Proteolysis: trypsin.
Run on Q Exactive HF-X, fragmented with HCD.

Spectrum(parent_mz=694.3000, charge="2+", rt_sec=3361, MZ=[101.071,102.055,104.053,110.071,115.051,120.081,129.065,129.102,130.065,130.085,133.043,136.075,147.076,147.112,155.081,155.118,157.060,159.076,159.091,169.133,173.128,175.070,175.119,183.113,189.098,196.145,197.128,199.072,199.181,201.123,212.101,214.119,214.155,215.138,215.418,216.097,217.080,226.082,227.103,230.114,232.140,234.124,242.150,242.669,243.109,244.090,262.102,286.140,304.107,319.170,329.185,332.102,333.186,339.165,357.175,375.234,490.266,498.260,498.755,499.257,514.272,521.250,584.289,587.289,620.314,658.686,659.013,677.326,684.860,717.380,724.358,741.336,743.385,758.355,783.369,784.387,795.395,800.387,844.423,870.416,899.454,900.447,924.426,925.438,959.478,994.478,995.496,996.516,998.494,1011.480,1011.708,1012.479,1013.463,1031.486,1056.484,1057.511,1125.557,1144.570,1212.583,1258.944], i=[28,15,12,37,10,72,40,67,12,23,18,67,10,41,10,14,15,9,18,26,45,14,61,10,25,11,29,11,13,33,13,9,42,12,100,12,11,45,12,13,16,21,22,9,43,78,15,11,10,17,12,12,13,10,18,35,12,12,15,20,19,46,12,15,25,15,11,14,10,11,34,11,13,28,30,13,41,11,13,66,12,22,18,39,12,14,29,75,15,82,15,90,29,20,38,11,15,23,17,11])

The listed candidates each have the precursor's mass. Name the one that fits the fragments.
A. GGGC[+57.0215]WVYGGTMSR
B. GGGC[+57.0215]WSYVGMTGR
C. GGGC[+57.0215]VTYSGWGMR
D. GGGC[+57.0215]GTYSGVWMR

Option: B; peptide: GGGC[+57.0215]WSYVGMTGR.

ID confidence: 99%
Identified fragments: 136.075 = Imm-Y; 870.416 = y8; 175.119 = y1; 521.250 = y5; 1056.484 = y9; 783.369 = y7; 620.314 = y6; 133.043 = Imm-C(cam); 159.091 = Imm-W; 232.140 = y2; 333.186 = y3; 104.053 = Imm-M; 332.102 = b4; 304.107 = a4; 115.051 = b2